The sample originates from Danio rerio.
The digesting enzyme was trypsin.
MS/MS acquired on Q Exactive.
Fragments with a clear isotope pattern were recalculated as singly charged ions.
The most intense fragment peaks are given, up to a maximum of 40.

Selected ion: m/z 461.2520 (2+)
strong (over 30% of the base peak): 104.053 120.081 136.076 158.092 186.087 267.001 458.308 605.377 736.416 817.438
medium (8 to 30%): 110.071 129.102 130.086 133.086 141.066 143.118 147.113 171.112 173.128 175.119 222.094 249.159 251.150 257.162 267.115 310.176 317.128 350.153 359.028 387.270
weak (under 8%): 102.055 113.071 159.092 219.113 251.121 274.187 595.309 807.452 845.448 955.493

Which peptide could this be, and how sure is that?
NAMFAIVR
P(correct): 0.99

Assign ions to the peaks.
y1: 175.119
y2: 274.187
y3: 387.270
y4: 458.308
y5: 605.377
y6: 736.416
y7: 807.452
b2: 186.087
b3: 317.128
y2-NH3: 257.162
a2: 158.092
FA internal: 219.113
AMF internal: 350.153
immonium M: 104.053
immonium F: 120.081

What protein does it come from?
Annexin (anxa6, A8KBY8), residues 577 to 584.